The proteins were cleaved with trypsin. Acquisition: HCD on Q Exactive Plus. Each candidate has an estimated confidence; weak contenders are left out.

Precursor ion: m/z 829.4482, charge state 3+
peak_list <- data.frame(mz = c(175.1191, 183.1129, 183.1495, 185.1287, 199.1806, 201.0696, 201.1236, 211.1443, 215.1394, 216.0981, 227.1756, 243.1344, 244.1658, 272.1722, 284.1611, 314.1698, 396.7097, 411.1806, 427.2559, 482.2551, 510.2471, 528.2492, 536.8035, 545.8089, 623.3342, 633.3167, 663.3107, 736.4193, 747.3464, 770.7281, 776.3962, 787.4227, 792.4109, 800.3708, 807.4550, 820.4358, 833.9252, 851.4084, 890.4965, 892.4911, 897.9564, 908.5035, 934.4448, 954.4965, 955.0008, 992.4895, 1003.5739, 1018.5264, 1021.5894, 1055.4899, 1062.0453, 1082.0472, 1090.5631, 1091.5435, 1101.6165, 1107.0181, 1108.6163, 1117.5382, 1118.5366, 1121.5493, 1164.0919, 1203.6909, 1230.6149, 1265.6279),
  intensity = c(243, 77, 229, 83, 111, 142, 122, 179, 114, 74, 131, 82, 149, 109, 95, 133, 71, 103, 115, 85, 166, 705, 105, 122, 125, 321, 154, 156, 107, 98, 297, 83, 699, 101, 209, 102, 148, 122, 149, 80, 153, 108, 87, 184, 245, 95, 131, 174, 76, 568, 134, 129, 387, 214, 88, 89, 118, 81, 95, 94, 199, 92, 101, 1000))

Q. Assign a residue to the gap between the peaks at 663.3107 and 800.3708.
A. Taking the difference yields 137.0601, in agreement with histidine (H), residue mass 137.0589.

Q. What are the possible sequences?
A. MAAHVLLATLSIPLPSAHPEFDR
Certainty: confident, 99%
Could also be: n/a

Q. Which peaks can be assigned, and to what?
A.
- y1, 175.1191
- internal LS-H2O, 183.1129
- internal IP-CO, 183.1495
- internal LA, 185.1287
- internal LL-CO, 199.1806
- internal LS, 201.1236
- internal IP, 211.1443
- internal TL, 215.1394
- internal LL, 227.1756
- b4, 411.1806
- a5, 482.2551
- b5, 510.2471
- y9²⁺, 528.2492
- b11-H2O²⁺, 545.8089
- b6, 623.3342
- y11²⁺, 633.3167
- y5, 663.3107
- b7, 736.4193
- y6, 800.3708
- b8, 807.4550
- b9-H2O, 890.4965
- b9, 908.5035
- b10-H2O, 1003.5739
- b10, 1021.5894
- y9, 1055.4899
- b11, 1108.6163
- b12-H2O, 1203.6909
- y11, 1265.6279

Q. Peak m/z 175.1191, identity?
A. At m/z 175.1191: y1, corresponding to the last residue (R), charge 1+.